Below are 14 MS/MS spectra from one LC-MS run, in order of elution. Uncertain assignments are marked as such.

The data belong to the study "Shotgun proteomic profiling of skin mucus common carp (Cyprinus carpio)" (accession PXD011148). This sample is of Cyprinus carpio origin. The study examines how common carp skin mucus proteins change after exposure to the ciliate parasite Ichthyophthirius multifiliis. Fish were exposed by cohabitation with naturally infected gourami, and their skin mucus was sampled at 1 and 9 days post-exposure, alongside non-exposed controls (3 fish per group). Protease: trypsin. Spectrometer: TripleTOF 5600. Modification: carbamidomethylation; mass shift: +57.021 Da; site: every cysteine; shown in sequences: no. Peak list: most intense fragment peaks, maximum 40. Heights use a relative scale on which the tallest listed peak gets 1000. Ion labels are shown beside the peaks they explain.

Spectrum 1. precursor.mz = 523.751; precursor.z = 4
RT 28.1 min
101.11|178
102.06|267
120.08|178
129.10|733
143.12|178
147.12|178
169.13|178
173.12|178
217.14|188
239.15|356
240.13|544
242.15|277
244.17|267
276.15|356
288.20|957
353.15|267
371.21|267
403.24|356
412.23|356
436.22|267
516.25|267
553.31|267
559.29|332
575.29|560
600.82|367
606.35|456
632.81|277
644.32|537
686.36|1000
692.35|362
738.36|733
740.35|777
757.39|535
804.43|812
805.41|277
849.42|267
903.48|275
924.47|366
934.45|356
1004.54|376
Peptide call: no peptide assigned

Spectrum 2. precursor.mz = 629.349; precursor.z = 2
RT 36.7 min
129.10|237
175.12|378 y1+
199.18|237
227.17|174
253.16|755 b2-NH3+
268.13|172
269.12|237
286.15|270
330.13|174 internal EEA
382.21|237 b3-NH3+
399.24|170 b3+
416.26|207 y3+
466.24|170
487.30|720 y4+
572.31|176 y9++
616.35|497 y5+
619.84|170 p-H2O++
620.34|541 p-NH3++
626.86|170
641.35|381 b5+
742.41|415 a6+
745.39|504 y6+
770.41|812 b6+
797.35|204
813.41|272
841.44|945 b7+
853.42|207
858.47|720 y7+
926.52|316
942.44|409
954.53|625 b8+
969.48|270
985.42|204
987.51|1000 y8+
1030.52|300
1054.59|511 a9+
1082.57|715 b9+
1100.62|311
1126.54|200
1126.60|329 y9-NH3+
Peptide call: IRELEEALQR isolated at M+1 (90%)
Calculated monoisotopic mass: 1255.6884 Da
Bonds covered: 9 of 9
Residues whose order the peaks leave open: none

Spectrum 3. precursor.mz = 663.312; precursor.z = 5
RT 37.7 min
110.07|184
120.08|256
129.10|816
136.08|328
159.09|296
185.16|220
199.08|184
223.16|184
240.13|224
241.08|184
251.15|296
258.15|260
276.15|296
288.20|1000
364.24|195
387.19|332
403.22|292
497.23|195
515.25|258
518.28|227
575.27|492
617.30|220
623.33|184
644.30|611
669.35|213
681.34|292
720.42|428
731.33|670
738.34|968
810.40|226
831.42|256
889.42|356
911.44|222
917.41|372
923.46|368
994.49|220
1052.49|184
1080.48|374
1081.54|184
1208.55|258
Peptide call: unassigned

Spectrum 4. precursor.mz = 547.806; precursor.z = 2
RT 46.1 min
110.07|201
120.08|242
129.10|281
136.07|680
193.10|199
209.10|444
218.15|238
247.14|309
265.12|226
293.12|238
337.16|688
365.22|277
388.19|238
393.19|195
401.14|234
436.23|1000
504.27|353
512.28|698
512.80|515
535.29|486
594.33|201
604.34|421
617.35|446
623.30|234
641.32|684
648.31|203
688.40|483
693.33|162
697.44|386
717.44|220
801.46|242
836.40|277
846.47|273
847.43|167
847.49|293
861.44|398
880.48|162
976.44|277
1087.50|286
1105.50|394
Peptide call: unknown

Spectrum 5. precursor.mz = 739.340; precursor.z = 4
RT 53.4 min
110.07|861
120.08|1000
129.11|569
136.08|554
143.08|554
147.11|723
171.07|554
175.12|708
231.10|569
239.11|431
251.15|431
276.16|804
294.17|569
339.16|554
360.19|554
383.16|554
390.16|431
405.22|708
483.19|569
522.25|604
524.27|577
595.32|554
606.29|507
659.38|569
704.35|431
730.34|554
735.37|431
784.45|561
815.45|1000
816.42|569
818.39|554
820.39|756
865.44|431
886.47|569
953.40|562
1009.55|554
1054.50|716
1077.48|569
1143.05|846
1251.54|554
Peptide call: none found

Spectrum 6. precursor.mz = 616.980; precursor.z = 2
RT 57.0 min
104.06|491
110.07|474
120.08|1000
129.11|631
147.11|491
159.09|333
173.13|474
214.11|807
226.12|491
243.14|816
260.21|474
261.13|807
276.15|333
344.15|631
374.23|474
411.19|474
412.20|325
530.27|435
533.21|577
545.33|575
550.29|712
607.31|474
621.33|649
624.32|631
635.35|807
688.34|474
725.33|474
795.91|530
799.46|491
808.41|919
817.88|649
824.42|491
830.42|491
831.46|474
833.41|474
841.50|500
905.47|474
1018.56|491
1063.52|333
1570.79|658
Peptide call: unknown

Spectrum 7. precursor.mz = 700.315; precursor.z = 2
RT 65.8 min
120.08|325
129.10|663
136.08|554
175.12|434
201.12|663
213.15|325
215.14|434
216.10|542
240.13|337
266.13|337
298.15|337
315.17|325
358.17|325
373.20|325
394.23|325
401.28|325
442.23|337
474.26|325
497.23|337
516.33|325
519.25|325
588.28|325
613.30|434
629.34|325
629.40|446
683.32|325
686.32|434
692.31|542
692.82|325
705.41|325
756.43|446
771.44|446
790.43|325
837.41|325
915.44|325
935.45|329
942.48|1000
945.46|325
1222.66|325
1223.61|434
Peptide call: no peptide assigned

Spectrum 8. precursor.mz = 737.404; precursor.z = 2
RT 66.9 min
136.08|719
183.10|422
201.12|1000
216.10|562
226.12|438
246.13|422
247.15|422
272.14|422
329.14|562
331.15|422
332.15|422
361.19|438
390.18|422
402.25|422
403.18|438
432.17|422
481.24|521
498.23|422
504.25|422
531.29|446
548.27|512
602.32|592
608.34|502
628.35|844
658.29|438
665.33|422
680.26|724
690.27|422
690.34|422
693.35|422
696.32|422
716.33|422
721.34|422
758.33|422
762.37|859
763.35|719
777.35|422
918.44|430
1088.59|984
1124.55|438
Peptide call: no peptide assigned

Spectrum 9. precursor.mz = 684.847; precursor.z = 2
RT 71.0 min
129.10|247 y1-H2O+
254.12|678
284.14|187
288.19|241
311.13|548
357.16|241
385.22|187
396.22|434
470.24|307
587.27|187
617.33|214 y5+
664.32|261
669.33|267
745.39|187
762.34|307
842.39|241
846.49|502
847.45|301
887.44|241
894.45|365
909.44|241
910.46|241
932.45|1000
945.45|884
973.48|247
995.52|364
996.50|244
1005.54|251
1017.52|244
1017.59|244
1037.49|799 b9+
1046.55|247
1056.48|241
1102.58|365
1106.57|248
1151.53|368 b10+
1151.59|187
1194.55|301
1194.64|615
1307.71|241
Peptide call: HITAEEAERNAK (35%)

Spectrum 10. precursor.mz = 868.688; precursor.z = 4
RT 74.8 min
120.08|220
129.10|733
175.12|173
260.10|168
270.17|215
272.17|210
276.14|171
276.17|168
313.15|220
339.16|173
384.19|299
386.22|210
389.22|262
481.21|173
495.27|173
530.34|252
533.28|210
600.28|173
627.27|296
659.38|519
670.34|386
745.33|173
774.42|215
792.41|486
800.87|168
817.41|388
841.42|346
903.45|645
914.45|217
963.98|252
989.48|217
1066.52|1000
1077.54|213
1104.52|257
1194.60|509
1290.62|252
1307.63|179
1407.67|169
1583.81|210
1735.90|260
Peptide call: no peptide assigned

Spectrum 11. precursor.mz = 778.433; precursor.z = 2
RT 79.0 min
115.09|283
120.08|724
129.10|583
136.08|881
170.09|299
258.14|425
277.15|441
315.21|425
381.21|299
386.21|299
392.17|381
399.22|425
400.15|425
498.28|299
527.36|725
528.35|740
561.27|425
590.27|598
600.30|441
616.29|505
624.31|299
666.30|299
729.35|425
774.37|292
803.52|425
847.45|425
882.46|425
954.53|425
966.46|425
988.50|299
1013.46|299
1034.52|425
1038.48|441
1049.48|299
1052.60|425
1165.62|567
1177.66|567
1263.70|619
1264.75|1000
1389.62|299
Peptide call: unidentified

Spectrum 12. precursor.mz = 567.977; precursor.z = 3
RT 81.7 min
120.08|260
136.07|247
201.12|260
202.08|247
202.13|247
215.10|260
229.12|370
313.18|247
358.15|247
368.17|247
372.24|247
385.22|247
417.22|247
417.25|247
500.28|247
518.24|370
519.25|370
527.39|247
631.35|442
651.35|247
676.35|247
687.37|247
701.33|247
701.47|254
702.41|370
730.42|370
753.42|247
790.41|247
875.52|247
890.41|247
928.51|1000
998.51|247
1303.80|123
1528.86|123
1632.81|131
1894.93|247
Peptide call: no peptide assigned

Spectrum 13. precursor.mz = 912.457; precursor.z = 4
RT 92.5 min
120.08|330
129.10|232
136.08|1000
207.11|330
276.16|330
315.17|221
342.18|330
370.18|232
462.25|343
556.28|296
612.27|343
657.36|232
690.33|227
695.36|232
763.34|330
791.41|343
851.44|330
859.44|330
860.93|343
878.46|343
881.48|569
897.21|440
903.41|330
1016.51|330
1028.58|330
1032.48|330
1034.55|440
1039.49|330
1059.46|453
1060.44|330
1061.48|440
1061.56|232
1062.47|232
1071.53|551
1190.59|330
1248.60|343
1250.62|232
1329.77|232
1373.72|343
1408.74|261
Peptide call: no reliable match

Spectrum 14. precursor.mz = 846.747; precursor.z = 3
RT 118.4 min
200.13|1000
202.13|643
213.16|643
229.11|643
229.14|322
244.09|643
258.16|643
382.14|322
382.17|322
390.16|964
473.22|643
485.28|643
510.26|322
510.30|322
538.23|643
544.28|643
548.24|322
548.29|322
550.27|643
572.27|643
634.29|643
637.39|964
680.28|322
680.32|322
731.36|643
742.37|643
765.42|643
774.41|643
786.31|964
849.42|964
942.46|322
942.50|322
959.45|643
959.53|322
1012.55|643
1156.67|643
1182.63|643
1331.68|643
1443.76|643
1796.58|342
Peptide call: unknown